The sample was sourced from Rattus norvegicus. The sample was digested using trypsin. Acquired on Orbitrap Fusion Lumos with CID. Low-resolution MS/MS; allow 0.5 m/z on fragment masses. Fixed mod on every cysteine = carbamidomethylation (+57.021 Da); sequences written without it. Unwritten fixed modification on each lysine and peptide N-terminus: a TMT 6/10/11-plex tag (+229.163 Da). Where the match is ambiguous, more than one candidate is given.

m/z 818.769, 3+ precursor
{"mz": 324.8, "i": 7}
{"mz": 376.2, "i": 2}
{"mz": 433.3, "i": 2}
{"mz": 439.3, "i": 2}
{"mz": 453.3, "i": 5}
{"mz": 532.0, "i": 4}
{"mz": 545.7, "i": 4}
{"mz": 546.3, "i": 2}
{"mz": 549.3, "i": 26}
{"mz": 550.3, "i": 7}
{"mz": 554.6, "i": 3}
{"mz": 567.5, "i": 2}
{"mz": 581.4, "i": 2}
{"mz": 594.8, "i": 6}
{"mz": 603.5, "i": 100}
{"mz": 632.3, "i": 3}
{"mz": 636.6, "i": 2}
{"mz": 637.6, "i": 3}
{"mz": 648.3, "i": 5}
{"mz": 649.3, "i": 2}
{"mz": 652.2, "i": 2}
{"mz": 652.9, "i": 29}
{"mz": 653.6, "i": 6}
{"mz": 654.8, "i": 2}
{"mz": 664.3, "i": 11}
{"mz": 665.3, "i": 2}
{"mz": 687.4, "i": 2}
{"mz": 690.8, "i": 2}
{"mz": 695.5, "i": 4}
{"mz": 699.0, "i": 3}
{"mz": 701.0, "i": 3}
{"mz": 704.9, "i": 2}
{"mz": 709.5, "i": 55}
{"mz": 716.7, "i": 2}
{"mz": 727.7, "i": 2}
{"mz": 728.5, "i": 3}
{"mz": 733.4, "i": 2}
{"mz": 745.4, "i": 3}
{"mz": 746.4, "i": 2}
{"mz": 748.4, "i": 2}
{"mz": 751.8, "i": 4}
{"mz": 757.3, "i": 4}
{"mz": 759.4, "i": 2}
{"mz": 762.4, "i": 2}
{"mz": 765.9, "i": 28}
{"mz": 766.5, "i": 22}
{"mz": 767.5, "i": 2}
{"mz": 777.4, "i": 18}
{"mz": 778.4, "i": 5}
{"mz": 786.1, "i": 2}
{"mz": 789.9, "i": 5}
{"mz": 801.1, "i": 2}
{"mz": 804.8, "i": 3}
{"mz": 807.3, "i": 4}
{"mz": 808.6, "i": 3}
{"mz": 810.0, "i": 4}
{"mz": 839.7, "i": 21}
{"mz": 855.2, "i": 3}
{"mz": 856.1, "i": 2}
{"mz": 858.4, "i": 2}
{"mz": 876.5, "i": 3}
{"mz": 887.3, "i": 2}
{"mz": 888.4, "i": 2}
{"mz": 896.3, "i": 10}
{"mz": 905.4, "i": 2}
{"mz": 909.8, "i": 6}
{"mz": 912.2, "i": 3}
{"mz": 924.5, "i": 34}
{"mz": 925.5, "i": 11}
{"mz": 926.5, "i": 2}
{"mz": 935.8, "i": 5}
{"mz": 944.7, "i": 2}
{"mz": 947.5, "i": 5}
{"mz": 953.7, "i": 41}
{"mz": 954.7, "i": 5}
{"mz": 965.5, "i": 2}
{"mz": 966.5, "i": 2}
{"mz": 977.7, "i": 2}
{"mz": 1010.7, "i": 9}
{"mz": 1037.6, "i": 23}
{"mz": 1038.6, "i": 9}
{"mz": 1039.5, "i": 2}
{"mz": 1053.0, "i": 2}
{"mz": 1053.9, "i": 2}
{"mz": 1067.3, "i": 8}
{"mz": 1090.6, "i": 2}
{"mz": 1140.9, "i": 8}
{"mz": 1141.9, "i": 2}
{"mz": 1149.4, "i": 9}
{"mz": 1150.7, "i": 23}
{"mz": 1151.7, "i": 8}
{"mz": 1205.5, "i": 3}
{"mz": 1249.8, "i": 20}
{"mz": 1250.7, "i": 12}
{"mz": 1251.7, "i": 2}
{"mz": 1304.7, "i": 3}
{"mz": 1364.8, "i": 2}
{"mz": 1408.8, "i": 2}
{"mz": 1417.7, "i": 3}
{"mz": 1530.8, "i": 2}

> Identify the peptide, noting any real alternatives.
1. FRDQEGQDVLLFIDNIFR - 99%

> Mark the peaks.
b3++	324.8
b5++	453.3
y4	549.3
y4 M+1	550.3
b8++	603.5
b3	648.3
b3 M+1	649.3
b9++	652.9
y5	664.3
y5 M+1	665.3
b10++	709.5
b11++	765.9
y6	777.4
y6 M+1	778.4
b12++ or y14++	839.7
b13++	896.3
b5	905.4
y7	924.5
y7 M+1	925.5
b14++	953.7
b15++	1010.7
y8	1037.6
y8 M+1	1038.6
b16++	1067.3
b17++	1140.9
y9	1150.7
y9 M+1	1151.7
b8	1205.5
y10	1249.8
y10 M+1	1250.7
b9	1304.7
b10	1417.7
b11	1530.8

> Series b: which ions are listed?
b3, b5, b8, b9, b10, b11, b13, b14, b15, b16 and b17.

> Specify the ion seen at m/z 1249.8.
At m/z 1249.8: y10, corresponding to the last 10 residues (VLLFIDNIFR), charge 1+.

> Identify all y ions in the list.
y4, y5, y6, y7, y8, y9 and y10.